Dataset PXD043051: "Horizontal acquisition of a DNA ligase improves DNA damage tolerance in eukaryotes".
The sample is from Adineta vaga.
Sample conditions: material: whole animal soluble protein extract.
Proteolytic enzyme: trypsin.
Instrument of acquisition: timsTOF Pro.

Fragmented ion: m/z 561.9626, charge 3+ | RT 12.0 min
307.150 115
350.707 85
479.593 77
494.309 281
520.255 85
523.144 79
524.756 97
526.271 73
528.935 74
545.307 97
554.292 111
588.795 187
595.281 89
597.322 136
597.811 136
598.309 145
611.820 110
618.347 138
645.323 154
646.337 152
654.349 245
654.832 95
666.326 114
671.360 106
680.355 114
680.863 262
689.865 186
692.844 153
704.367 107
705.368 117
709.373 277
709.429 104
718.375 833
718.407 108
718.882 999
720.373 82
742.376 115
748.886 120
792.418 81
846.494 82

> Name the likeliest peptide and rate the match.
TFGALSC(cam)THSKPIHK
Assignment confidence: 99%

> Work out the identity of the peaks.
718.882	y13++ 13C
718.375	y13++
494.309	y4
709.373	y13-H2O++
680.863	y12-H2O++
654.349	y11++
588.795	y10-H2O++
689.865	y12++
598.309	y10++ 13C
597.811	y10++
554.292	y9++
709.429	y6
846.494	y7

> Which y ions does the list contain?
y4, y6, y7, y9, y10, y11, y12 and y13.

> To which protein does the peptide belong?
(S)-3-amino-2-methylpropionate transaminase (EDS130_LOCUS742, A0A813MW32, Adineta ricciae), residues 225 to 239; it is shared, with other genes numbering 2.

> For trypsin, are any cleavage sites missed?
No site was missed.